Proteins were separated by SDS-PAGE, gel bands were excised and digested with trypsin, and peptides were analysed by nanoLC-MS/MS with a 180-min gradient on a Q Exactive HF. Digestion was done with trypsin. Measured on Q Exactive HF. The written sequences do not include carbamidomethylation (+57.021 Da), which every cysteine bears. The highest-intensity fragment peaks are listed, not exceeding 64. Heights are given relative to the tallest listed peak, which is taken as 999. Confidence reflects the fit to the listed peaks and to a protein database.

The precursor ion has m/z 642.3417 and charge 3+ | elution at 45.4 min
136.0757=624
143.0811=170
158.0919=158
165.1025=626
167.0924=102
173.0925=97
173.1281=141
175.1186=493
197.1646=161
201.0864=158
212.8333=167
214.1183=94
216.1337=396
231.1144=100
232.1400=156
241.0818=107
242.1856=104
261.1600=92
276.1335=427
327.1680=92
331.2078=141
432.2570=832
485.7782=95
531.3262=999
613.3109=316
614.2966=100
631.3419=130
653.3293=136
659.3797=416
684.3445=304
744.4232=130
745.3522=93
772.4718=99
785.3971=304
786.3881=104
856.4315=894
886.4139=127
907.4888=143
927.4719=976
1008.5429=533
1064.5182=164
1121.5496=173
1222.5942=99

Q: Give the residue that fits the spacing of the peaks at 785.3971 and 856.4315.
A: Observed 71.0344, residue mass 71.0371, matched to alanine (A).

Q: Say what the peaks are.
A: immonium Y 136.0757, y1-NH3 158.0919, y1 175.1186, b2 242.1856, y5 613.3109, y6 684.3445, y7 785.3971, y8 856.4315, y9 927.4719, y10 1064.5182, y11 1121.5496, y12 1222.5942

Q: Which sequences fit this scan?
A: KLFTVNTGHAATAYFGAR
How sure: confident
Also possible: none
Probable second peptide in the scan: FQTYLEQVQK [z=2] - b2 276.1335, y5 631.3419, b5 653.3293, y6 744.4232, y7 907.4888